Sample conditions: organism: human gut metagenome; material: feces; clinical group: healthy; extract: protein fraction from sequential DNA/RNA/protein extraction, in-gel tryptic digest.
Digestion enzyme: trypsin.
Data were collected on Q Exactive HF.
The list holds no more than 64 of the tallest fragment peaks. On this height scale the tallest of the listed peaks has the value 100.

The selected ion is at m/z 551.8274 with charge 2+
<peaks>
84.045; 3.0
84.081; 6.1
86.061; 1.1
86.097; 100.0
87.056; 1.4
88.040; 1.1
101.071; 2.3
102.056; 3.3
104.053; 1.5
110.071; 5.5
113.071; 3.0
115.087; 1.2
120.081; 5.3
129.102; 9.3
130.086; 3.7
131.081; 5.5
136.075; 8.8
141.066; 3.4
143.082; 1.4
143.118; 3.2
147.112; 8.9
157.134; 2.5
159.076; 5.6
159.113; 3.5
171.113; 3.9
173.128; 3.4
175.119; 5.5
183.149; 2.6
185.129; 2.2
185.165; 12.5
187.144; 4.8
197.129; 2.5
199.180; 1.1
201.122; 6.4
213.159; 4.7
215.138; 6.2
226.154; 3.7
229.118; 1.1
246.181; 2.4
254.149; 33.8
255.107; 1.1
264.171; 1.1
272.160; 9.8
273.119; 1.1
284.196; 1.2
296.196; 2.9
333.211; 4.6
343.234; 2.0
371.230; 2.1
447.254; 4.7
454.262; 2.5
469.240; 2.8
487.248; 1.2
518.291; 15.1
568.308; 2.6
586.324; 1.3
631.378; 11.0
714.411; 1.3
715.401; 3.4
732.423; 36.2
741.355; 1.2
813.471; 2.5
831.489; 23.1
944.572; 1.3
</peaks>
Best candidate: GTIVTLANSVK
Reliability: 99%
Modifications: none; Elemental formula: C48H87N13O16; Monoisotopic mass: 1101.6394 Da; Error: +0.8 ppm; Cleavages seen: 9 of 10; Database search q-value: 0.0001; Measured neutral mass: 1101.640 Da
Identified fragments: {"147.112": "y1", "246.181": "y2", "333.211": "y3", "447.254": "y4", "518.291": "y5", "631.378": "y6", "732.423": "y7", "831.489": "y8", "944.572": "y9", "159.076": "b2", "272.160": "b3", "371.230": "b4", "129.102": "y1-H2O", "130.086": "y1-NH3", "714.411": "y7-H2O", "715.401": "y7-NH3", "813.471": "y8-H2O", "141.066": "b2-H2O", "254.149": "b3-H2O", "454.262": "b5-H2O", "131.081": "a2", "343.234": "a4", "157.134": "internal LA-CO", "173.128": "internal VT-CO", "185.129": "internal LA", "185.165": "internal IV-CO", "187.144": "internal TI-CO", "197.129": "internal TI-H2O", "201.122": "internal VT", "213.159": "internal IV", "215.138": "internal TI", "255.107": "internal ANS-H2O", "273.119": "internal ANS", "84.081": "K-NH3 immonium", "86.097": "L/I immonium", "87.056": "N immonium"}